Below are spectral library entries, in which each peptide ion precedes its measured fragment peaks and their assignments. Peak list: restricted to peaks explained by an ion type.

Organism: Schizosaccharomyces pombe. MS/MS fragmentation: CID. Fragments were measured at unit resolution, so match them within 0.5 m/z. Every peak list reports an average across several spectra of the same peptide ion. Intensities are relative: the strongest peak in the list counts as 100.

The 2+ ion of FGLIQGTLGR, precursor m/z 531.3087
```text
232.20 7 <y_2>
318.20 20 <b_3>
345.30 6 <y_3>
429.20 11 <y_8++ or y_4-NH3>
431.30 15 <b_4>
446.20 10 <y_4>
485.30 6 <y_5-H2O>
503.30 64 <y_5>
522.00 100 <p-H2O++>
559.30 12 <b_5>
613.40 7 <y_6-H2O>
614.30 19 <y_6-NH3>
631.40 78 <y_6>
632.50 15 <y_6 13C>
717.40 12 <b_7>
744.40 27 <y_7>
745.50 8 <y_7 13C>
```
Assignment confidence: 99%

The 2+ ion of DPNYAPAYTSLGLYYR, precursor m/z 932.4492
```text
483.20 4 <y_3-H2O>
490.30 8 <b_4>
561.40 31 <b_5>
604.20 3 <y_10++>
652.50 5 <y_11++>
671.60 5 <y_5>
871.60 15 <y_7>
872.60 8 <y_7 13C>
874.80 11 <y_15++>
972.50 9 <y_8>
993.60 5 <b_9>
1135.50 4 <y_9>
1193.40 10 <b_11>
1303.60 100 <y_11>
1304.70 43 <y_11 13C>
1363.90 7 <b_13>
1374.70 23 <y_12>
1375.70 15 <y_12 13C>
```
Assignment confidence: 99%